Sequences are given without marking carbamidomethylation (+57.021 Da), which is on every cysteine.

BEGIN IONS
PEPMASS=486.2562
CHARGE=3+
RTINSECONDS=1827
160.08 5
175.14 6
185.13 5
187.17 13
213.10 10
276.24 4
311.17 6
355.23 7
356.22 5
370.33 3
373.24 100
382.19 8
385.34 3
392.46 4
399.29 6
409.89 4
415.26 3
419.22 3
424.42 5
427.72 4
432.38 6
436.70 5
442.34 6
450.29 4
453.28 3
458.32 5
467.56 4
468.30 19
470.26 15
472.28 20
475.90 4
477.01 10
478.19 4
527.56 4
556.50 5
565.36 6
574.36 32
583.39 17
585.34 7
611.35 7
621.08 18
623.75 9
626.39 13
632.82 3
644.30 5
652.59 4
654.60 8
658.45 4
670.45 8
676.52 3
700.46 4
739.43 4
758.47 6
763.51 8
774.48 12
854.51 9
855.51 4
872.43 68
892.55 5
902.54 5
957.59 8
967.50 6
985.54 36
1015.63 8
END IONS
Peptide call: NFHALSSDLVPTR
Confidence: high, 99%
Lower-ranked matches: n/a
Error: -0.2 ppm; Explained intensity: 55%; Bond coverage: 10 of 12; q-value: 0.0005; Precursor neutral mass: 1455.747 Da
Marked peaks:
175.14 → y(1)
187.17 → y(3)^2
276.24 → y(2)
355.23 → y(3)-18
373.24 → y(3)
382.19 → b(3)-17
399.29 → b(3)
436.70 → b(8)^2
453.28 → b(4)-17
470.26 → b(4)
472.28 → y(4)
565.36 → b(5)-18
583.39 → b(5)
585.34 → y(5)
670.45 → b(6)
700.46 → y(6)
739.43 → b(7)-18
854.51 → b(8)-18
855.51 → b(8)-18 M+1
872.43 → b(8)
967.50 → b(9)-18
985.54 → b(9)

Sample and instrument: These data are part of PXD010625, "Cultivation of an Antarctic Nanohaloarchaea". Conditions of this sample: run type: fraction series; organism: Candidatus Nanohaloarchaeum antarcticus with Halorubrum lacusprofundi (enrichment co-culture); material: cells (whole cell protein extract); extract: SDS-PAGE gel slice, in-gel trypsin digest; fraction: gel slice 175-315 kDa. Digestion enzyme: trypsin. Mass spectrometer used: Orbitrap Fusion Lumos. Low-resolution MS/MS; allow 0.5 m/z on fragment masses.